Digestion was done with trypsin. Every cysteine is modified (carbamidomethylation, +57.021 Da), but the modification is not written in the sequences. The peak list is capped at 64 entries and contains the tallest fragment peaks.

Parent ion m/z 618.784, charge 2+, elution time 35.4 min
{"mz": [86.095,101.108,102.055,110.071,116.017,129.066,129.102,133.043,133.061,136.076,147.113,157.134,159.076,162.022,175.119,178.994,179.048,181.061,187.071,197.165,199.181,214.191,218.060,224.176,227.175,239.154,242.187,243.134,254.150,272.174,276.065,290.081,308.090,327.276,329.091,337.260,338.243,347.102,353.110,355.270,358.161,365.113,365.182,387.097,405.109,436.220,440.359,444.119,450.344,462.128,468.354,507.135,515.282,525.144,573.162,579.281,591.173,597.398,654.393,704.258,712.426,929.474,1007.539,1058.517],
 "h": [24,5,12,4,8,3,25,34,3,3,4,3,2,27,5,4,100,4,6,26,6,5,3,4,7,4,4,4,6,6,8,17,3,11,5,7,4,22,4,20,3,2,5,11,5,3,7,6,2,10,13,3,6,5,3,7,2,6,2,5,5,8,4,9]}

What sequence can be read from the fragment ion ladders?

In neutral form, the 2+ precursor at m/z 618.784 has a mass of 1235.553 Da.

y ions in order from the C-terminus, measured from water plus a proton (19.018):
y1 179.048: +160.030 = C(+57.02)
y2 308.090: +129.042 = E
y3 365.113: +57.023 = G
y4 525.144: +160.031 = C(+57.02)
Delta (MH+ - last y): 711.42 = an unread stretch

For the b series, read from the N-terminus and start from a proton (1.007):
b2 242.187: +241.180 = a gap that fits K + L/I (order open)
b3 355.270: +113.083 = L/I
b4 468.354: +113.084 = L/I
b5 597.398: +129.044 = E
b6 712.426: +115.028 = D
b8 929.474: +217.048 = a gap that fits C(+57.02) + G (order open)
b9 1058.517: +129.043 = E
Interval from the last b ion to the full peptide (MH+ less H2O): 160.03 = C(+57.02)

What the steps support is [241.180 Da]LLEDCGEC; they leave the rest open. Mass does not tell L from I, so L stands for either.

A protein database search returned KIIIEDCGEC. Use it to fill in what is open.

Gap 241.180 -> KI (241.179)
The whole peptide comes to 1235.553 Da, against 1235.553 measured.

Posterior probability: 0.99
Fragment annotation:
179.048	y1+
308.090	y2+
365.113	y3+
525.144	y4+
242.187	b2+
355.270	b3+
468.354	b4+
597.398	b5+
712.426	b6+
929.474	b8+
1058.517	b9+
290.081	y2-H2O+
347.102	y3-H2O+
507.135	y4-H2O+
224.176	b2-H2O+
337.260	b3-H2O+
338.243	b3-NH3+
450.344	b4-H2O+
101.108	a1+
214.191	a2+
327.276	a3+
440.359	a4+
159.076	GE-CO internal
187.071	GE internal
199.181	II-CO internal
218.060	CG internal
227.175	II internal
243.134	IE internal
276.065	DC internal
358.161	IED internal
387.097	EDC-H2O internal
405.109	EDC internal
462.128	EDCG internal
86.095	imm. L/I
102.055	imm. E
133.043	imm. C(cam)